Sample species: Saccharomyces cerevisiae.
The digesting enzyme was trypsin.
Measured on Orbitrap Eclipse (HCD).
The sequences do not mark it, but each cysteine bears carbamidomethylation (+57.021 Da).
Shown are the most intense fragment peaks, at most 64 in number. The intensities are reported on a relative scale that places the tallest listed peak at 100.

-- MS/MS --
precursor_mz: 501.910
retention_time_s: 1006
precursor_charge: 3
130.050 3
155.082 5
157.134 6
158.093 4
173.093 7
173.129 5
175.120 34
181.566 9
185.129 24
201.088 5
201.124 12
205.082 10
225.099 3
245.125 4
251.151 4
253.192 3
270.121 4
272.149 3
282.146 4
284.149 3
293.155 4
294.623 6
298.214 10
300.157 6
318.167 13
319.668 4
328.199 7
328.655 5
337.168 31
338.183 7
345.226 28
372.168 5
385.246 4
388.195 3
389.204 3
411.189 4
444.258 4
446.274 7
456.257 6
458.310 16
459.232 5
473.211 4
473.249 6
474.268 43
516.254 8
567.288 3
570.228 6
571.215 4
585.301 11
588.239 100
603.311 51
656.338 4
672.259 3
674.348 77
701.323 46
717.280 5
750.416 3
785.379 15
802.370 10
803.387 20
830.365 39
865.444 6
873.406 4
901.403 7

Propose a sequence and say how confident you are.
SNRDDLEAEEK[Acetyl]R, 0.99

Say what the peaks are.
{"b5": 588.239, "y5": 674.348, "y4": 603.311, "b6": 701.323, "y3": 474.268, "b7": 830.365, "y1": 175.120, "y2": 345.226, "y6": 803.387, "y6-H2O": 785.379, "y4-H2O": 585.301, "a7": 802.370, "y8²⁺": 516.254, "y2-NH3": 328.199, "EA-CO internal": 173.093, "b8": 901.403, "y3-H2O": 456.257, "b5²⁺": 294.623, "b5-H2O": 570.228, "EK[Acetyl] internal": 300.157, "EA internal": 201.088, "y1-NH3": 158.093, "y4-H2O²⁺": 293.155, "b4": 473.211, "b5-NH3": 571.215, "EK[Acetyl]-H2O internal": 282.146, "a8": 873.406, "y5-H2O": 656.338}

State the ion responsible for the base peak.
The ion b5 gives the peak at m/z 588.239; it corresponds to the first 5 residues (SNRDD), charge 1+.

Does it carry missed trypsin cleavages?
1 missed: after R3.

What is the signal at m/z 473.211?
The peak at m/z 473.211 is assigned to b4, which represents the first 4 residues (SNRD), charge 1+.

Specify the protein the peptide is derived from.
Uncharacterized protein YLR257W (YLR257W, Q06146), residues 96 to 107.